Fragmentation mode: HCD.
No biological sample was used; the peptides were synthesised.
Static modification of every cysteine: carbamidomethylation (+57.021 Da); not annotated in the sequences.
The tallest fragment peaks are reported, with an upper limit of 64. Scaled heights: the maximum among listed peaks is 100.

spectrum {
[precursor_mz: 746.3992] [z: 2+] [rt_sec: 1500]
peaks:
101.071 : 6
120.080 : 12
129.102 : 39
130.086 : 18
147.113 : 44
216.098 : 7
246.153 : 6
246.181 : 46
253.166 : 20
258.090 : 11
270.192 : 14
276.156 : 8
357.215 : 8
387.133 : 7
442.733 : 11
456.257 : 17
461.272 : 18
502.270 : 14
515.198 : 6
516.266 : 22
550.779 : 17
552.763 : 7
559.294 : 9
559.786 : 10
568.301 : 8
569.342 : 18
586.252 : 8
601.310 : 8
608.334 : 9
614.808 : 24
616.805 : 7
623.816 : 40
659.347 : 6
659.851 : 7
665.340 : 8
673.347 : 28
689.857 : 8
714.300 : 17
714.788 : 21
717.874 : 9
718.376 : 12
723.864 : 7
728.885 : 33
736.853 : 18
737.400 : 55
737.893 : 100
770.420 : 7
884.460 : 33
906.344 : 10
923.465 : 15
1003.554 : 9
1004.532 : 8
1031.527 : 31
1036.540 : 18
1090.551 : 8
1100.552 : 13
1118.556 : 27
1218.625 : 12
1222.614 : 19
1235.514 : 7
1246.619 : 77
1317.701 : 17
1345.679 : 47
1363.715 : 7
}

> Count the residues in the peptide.
Its length is 14 residues.

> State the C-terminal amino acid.
That is lysine (K).

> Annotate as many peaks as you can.
y1 147.113
y2 246.181
y4 461.272
y5 608.334
y9 923.465
y10 1036.540
y12 1222.614
y13²⁺ 689.857
b2 270.192
b4 456.257
b5 569.342
b8 770.420
b9 884.460
b9²⁺ 442.733
b10 1031.527
b10²⁺ 516.266
b11 1118.556
b11²⁺ 559.786
b12 1246.619
b12²⁺ 623.816
b13 1345.679
b13²⁺ 673.347
y1-H2O 129.102
y1-NH3 130.086
y3-NH3 357.215
b2-NH3 253.166
b11-H2O 1100.552
b11-H2O²⁺ 550.779
b12-H2O²⁺ 614.808
a12 1218.625
precursor-H2O²⁺ 737.400
precursor-NH3²⁺ 737.893
int(SQ) 216.098
immonium Q 101.071
immonium F 120.080

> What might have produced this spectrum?
IRGEIGSGNFSQVK (0.99)

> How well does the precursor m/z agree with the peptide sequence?
The mass error is -0.2 ppm, as the calculated m/z is 746.3993.